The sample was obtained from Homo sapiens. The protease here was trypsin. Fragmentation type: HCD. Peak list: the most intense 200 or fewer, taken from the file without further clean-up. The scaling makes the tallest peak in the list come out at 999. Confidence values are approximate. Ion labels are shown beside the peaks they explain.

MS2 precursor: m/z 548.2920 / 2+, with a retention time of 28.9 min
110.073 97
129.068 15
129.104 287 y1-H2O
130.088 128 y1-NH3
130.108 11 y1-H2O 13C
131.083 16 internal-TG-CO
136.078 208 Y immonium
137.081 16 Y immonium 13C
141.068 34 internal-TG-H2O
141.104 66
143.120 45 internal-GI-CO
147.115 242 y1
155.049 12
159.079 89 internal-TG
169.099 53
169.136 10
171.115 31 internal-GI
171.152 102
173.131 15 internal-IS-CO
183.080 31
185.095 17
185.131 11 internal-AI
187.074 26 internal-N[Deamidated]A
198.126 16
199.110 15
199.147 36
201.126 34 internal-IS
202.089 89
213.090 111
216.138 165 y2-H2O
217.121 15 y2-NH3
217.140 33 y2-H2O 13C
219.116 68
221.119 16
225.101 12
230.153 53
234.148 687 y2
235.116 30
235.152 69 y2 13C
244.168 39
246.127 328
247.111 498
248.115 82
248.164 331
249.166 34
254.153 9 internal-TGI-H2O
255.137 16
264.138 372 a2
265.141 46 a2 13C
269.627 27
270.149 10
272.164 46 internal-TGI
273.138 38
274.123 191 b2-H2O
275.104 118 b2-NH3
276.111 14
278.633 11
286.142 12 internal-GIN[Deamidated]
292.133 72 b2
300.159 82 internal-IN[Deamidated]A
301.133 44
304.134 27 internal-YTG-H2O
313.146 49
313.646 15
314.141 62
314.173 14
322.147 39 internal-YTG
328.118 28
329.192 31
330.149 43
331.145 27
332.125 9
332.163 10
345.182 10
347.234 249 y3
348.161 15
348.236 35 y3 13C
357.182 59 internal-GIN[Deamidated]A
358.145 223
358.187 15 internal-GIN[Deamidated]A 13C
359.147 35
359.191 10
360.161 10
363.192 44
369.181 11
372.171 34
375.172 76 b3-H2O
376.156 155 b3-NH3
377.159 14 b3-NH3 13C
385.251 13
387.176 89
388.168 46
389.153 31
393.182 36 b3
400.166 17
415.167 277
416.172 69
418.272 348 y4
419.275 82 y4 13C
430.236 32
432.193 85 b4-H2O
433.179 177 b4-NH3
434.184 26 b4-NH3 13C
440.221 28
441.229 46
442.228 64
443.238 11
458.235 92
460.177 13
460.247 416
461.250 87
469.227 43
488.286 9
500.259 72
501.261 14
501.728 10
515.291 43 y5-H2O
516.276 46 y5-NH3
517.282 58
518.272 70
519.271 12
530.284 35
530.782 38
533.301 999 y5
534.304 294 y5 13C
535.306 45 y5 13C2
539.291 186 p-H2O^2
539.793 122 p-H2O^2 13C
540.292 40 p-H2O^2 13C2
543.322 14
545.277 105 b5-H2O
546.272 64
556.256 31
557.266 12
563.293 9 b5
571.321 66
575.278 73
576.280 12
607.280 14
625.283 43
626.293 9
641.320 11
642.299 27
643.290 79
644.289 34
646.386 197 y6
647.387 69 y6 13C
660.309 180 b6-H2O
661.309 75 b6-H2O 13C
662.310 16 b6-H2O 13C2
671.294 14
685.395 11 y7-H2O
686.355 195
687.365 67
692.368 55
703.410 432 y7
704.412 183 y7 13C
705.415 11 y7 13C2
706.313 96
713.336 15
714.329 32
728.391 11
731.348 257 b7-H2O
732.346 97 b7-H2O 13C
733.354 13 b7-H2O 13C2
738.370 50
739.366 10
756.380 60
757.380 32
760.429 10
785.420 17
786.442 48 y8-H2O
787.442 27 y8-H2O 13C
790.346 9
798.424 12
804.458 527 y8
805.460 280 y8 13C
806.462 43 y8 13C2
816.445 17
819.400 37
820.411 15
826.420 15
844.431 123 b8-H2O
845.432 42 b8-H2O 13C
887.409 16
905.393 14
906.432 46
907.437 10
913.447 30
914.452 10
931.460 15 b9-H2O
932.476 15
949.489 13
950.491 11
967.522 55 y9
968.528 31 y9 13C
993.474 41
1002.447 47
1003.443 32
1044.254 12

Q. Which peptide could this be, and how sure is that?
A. QYTGIN[Deamidated]AISK [secure]

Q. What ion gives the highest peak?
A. You are looking at y5 at m/z 533.301, which corresponds to the last 5 residues (NAISK), charge 1+.

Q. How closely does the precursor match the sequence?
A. The mass error is +7.9 ppm, as the calculated m/z is 548.2877.

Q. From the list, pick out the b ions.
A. b2, b3 and b5.